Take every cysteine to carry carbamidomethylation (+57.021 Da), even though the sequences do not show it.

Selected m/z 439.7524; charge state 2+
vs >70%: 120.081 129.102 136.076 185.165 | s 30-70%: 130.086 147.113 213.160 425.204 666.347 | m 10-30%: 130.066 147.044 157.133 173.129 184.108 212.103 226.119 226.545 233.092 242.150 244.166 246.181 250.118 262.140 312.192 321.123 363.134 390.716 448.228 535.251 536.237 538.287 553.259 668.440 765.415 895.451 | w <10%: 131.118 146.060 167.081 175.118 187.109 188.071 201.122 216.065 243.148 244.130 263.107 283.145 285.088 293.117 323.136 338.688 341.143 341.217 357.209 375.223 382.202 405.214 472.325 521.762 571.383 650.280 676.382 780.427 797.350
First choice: LVIQYDK
Probability: 99%
Other contenders: none
Monoisotopic mass: 877.4909 Da
Matched intensity: 51%
Bonds covered: 6 of 6
Source protein: DNA-directed RNA polymerase subunit omega (rpoZ, H9UER9)
Species: Fervidobacterium pennivorans
Observed mass: 877.490 Da
Stretches of unproven order: none
Annotated peaks: 185.165 -> a2, 136.076 -> imm Y, 129.102 -> y1-H2O, 666.347 -> y5, 147.113 -> y1, 425.204 -> y3, 130.086 -> y1-NH3, 213.160 -> b2, 242.150 -> IQ internal, 765.415 -> y6, 553.259 -> y4, 536.237 -> y4-NH3, 262.140 -> y2, 535.251 -> y4-H2O, 341.217 -> VIQ internal, 244.130 -> y2-H2O, 405.214 -> IQY internal
Another precursor seems to contribute: NYFDNKYEVK/3 at m/z 440.55, with 246.181 -> y2, 375.223 -> y3, 538.287 -> y4, 780.427 -> y6, 895.451 -> y7

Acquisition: This one is from Fervidobacterium pennivorans DSM 9078. Recorded for this sample: strain: DSM 9078; genome: CP003260. Cleavage enzyme: trypsin. Instrument used: Orbitrap Exploris 480.